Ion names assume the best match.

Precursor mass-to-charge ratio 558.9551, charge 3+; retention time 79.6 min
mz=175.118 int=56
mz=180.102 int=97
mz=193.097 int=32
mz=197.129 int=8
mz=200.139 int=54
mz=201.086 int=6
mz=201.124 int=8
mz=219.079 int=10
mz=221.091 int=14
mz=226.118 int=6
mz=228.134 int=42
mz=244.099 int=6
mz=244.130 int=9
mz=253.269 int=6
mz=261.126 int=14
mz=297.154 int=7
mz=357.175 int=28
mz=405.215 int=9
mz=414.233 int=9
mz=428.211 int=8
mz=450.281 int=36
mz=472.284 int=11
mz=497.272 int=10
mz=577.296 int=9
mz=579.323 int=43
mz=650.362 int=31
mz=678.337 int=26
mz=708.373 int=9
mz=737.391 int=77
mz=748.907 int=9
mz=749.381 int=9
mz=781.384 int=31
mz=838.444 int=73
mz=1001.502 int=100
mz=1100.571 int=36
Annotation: 175.12: y1, 450.28: y3, 579.32: y4, 650.36: y5, 737.39: y6, 838.44: y7, 1001.50: y8, 1100.57: y9, 781.38: y13++, 261.13: b2, 197.13: b2-CH4SO, 201.09: int AE, 219.08: int M[+15.9949]A, 244.13: int DK, 405.22: int EFK, 414.23: int ADKV
Candidate: IM[+15.9949]ADKVYTSAEFKR, firm
Calculated monoisotopic mass: 1673.8447 Da
Precursor mass error: -0.7 ppm
Share of listed intensity explained: 58%
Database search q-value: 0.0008
Measured neutral mass: 1673.843 Da

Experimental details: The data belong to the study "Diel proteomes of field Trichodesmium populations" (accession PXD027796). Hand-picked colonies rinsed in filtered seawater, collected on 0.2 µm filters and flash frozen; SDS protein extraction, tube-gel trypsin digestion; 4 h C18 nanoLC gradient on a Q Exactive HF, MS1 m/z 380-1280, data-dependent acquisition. Recorded for this sample: organism: Trichodesmium; material: colonies of mixed morphology; setting: open ocean surface, subtropical Atlantic; extract: SDS protein extract, tryptic digest. The peptides come from proteins digested with trypsin. The mass spectrometer used for acquisition was Q Exactive HF.